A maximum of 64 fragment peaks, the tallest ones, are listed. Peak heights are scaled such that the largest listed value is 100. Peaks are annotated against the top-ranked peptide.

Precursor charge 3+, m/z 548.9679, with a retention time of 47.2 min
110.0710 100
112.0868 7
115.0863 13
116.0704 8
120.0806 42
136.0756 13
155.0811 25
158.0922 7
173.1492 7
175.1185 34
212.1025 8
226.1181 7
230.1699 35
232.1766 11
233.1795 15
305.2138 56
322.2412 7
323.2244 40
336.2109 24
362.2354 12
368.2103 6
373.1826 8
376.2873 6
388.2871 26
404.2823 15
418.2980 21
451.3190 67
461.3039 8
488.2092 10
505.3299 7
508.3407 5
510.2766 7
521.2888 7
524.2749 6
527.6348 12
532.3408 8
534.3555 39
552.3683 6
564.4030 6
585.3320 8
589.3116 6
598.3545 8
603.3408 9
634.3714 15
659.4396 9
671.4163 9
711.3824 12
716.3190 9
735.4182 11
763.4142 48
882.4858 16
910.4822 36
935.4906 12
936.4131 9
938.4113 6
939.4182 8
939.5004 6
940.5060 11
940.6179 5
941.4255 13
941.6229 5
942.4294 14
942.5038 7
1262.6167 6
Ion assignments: 110.07 is H immonium; 120.08 is F immonium; 305.21 is tag ion; 336.21 is y3-CH4SO++; 368.21 is y3++; 376.29 is a1+; 404.28 is b1+; 451.32 is y1+; 505.33 is b2+; 524.27 is b6++; 527.63 is p-CH4SO+++; 534.36 is y2-CH4SO+; 598.35 is y2+; 634.37 is b3+; 671.42 is y3-CH4SO+; 735.42 is y3+; 763.41 is b4+; 882.49 is y4+; 910.48 is b5+
Candidates:
#1 (tmtpro)-VTQ(deam)EFHM(ox)K(tmtpro) (confidence 99%)
PTMs: a TMTpro tag on the N-terminus, deamidation on Q3, oxidation on M7 and a TMTpro tag on K8; Share of listed intensity explained: 50%; Backbone bonds with an ion: 7 of 7; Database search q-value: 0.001; Source protein: Apolipoprotein B-100 (APOB, P04114); Protein positions: 4178-4185; Order taken from the database: none

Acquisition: Material from Homo sapiens was analysed. Digestion: trypsin. These are HCD spectra acquired on Orbitrap Exploris 480.